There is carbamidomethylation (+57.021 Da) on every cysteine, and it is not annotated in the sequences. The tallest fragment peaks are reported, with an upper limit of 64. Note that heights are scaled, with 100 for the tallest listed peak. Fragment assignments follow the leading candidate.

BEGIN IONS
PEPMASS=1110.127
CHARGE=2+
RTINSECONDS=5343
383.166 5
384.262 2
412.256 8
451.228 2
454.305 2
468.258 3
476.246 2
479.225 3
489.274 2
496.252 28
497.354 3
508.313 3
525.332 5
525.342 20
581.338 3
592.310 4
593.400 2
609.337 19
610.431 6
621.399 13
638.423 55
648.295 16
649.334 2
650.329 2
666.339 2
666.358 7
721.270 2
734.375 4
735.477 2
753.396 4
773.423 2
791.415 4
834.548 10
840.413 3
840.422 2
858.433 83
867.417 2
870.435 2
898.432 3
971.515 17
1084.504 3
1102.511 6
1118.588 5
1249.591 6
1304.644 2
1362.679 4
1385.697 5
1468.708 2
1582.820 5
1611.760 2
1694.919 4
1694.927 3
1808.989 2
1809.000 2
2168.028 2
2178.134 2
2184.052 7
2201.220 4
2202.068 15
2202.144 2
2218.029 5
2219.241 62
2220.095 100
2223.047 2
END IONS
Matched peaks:
mz,ion
1385.70,y14
791.42,y16(2+) +PV
1694.92,y17 +I
412.26,b4
525.34,b5 +L
638.42,b6 +I
735.48,b7 +P
834.55,b8 +V
734.38,y15-NH3(2+)
508.31,b5-NH3
621.40,b6-NH3
384.26,a4
610.43,a6
2219.24,precursor
454.31,int(NILI)
Best match: LANILIPVPEAASSDVIQAAAR (0.60)
Neutral mass: 2218.239 Da

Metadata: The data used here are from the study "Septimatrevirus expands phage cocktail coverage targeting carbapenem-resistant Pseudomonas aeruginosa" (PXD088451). Enzymatic digestion was performed using trypsin. The measurements were made on timsTOF HT.